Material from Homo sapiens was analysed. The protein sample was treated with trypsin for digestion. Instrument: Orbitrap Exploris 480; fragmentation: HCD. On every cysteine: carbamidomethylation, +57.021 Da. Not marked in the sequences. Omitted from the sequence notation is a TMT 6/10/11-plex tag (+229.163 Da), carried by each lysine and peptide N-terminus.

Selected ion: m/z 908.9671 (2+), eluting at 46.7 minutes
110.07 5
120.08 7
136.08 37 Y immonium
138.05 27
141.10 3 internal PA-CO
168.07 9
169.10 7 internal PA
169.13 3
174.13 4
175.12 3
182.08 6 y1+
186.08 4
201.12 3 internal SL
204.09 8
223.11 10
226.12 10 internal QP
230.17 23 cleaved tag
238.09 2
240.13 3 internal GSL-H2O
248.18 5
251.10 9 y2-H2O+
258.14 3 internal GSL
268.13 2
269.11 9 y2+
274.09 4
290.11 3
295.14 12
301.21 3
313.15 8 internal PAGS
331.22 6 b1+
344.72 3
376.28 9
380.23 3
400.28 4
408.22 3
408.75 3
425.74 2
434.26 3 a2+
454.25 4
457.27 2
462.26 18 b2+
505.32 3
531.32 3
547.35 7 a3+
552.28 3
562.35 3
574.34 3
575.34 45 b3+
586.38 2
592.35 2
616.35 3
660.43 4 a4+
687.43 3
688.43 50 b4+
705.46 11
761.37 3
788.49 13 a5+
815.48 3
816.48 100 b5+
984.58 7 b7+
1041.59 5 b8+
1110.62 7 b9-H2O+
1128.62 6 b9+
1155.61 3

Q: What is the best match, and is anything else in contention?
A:
#1 TMLLQPAGSLGSYSY (confidence 0.99)

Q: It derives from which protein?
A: Prostaglandin-H2 D-isomerase (PTGDS, P41222), residues 93 to 107.